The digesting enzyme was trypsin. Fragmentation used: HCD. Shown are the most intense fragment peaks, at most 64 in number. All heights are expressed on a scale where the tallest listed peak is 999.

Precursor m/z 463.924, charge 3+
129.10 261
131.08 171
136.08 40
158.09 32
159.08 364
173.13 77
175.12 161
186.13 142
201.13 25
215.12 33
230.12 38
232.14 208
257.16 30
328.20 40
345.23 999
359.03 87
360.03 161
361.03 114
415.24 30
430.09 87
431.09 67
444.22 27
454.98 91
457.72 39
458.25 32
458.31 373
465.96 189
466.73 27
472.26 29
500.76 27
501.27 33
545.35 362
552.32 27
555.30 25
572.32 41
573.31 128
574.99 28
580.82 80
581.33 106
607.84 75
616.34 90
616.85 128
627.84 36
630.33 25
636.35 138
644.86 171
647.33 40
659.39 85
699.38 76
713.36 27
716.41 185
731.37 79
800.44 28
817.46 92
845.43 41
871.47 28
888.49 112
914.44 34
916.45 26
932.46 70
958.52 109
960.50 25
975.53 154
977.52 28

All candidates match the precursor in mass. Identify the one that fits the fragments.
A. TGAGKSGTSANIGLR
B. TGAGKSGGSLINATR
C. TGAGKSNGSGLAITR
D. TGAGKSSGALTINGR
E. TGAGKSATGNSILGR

E, i.e. TGAGKSATGNSILGR. Matched b and y ions per candidate: 14 for A, 10 for B, 10 for C, 11 for D and 22 for E.

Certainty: confident
Matched peaks:
345.23	y3
458.31	y4
159.08	b2
545.35	y5
232.14	y2
716.41	y7
131.08	a2
644.86	y14++
175.12	y1
975.53	y10
186.13	GK internal
636.35	y14-NH3++
573.31	b7
616.85	y13++ isotope
888.49	y9
958.52	y10-NH3
581.33	y12++ isotope
817.46	y8
616.34	y13++
659.39	y6
580.82	y12++
731.37	b9
173.13	SI-CO internal
699.38	y7-NH3
607.84	y13-NH3++
932.46	b11
572.32	y12-NH3++
845.43	b10
328.20	y3-NH3
457.72	b11-H2O++
230.12	b3
914.44	b11-H2O
215.12	y2-NH3
458.25	parent-NH3+++
158.09	y1-NH3
415.24	b5
257.16	AGK internal
800.44	y8-NH3
871.47	y9-NH3
466.73	b11++
713.36	b9-H2O
552.32	y11++
555.30	b7-H2O
201.13	SI internal